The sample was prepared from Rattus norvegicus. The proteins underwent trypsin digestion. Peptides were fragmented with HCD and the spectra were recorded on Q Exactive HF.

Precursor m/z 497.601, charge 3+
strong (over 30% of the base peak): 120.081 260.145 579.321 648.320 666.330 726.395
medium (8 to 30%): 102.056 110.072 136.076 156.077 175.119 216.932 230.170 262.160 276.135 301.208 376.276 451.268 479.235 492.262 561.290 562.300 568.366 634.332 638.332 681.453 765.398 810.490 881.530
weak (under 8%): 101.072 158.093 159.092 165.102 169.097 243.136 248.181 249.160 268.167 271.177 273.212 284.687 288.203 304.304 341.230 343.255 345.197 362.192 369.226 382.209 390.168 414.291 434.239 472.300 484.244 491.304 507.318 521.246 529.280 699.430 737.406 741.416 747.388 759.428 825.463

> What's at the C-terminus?
R (arginine).

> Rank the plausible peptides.
(+229.16)-DFSSVFQYLR, probability 99%

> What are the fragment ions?
175.119 y(1); 288.203 y(2); 451.268 y(3); 579.321 y(4); 726.395 y(5); 825.463 y(6); 345.197 b(1); 492.262 b(2); 666.330 b(4); 765.398 b(5); 158.093 y(1)-NH3; 271.177 y(2)-NH3; 434.239 y(3)-NH3; 562.300 y(4)-NH3; 561.290 b(3)-H2O; 648.320 b(4)-H2O; 747.388 b(5)-H2O; 638.332 a(4); 737.406 a(5); 276.135 FQ internal; 101.072 imm(Q); 120.081 imm(F); 136.076 imm(Y); 230.170 whole tag

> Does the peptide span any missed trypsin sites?
There are none.

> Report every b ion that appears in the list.
b1, b2, b4 and b5.

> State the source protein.
3-hydroxyisobutyrate dehydrogenase, mitochondrial (Hibadh, P29266), residues 321 to 330.

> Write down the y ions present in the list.
y1, y2, y3, y4, y5 and y6.